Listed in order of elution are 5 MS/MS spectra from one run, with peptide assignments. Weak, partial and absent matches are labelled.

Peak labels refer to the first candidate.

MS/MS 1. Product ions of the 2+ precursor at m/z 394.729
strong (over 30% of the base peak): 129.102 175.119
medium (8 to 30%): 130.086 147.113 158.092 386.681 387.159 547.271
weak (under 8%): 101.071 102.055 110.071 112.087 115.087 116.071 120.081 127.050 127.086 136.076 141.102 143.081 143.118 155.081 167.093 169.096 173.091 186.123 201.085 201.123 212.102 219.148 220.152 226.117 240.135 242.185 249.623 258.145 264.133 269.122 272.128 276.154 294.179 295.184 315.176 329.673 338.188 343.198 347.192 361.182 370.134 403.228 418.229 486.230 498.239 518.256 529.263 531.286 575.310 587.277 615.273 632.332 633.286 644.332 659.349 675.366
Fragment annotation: y(1) +K = 147.113; y(2) +E = 276.154; y(3) +A = 347.192; y(4) +A = 418.229; y(5) +E = 547.271; y(6) +K = 675.366; y(6)(2+) = 338.188; b(2) +LK = 242.185; y(1)-H2O = 129.102; y(1)-NH3 = 130.086; y(2)-H2O = 258.145; y(5)-H2O = 529.263; y(6)-NH3(2+) = 329.673; imm(E) = 102.055
Top candidate: LKEAAEK
How sure: 90%
Could also be: none
Monoisotopic mass: 787.4440 Da
Intensity explained: 46%
Precursor neutral mass: 787.443 Da

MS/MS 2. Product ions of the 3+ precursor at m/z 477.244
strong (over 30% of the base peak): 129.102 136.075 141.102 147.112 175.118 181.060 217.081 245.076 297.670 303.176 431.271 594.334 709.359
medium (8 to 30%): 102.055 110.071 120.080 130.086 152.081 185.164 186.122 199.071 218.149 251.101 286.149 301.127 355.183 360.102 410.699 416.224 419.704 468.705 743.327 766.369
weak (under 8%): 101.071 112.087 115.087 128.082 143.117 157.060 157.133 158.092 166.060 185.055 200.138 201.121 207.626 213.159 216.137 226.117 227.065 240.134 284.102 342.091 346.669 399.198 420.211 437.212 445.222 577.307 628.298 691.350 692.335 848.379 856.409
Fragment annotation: nothing assigned
Top candidate: no confident match
Precursor neutral mass: 1428.710 Da

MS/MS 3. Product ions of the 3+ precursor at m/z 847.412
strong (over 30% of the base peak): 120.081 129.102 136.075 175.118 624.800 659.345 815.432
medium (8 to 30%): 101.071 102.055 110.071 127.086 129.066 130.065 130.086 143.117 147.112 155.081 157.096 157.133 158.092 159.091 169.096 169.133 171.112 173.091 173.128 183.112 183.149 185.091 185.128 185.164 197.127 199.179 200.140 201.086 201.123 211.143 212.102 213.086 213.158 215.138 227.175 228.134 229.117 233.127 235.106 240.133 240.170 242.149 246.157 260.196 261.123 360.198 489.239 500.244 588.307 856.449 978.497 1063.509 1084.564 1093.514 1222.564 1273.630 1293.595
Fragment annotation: nothing assigned
Top candidate: no reliable match
Precursor neutral mass: 2539.214 Da

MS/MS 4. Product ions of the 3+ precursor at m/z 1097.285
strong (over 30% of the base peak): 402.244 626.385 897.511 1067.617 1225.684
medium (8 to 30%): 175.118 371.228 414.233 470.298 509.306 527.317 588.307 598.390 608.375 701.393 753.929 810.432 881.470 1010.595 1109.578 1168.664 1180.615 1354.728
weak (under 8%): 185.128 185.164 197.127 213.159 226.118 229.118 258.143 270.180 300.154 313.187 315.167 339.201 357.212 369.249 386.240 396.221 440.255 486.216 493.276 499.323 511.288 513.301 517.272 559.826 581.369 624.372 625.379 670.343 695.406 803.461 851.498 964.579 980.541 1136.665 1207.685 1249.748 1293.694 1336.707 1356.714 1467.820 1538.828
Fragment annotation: nothing assigned
Top candidate: not identified
Precursor neutral mass: 3288.833 Da

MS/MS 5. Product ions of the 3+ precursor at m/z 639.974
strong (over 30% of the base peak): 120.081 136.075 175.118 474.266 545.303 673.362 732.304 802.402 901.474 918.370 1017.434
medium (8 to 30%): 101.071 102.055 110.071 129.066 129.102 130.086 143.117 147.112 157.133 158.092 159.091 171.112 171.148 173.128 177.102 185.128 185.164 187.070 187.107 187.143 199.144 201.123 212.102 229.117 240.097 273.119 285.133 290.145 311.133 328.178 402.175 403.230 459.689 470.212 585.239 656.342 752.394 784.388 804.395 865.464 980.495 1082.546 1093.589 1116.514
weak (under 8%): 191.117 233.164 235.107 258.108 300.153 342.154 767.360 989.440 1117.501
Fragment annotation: nothing assigned
Top candidate: no peptide assigned
Precursor neutral mass: 1916.900 Da

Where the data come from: Proteins were cut into peptides with trypsin. Measured on Q Exactive HF (HCD).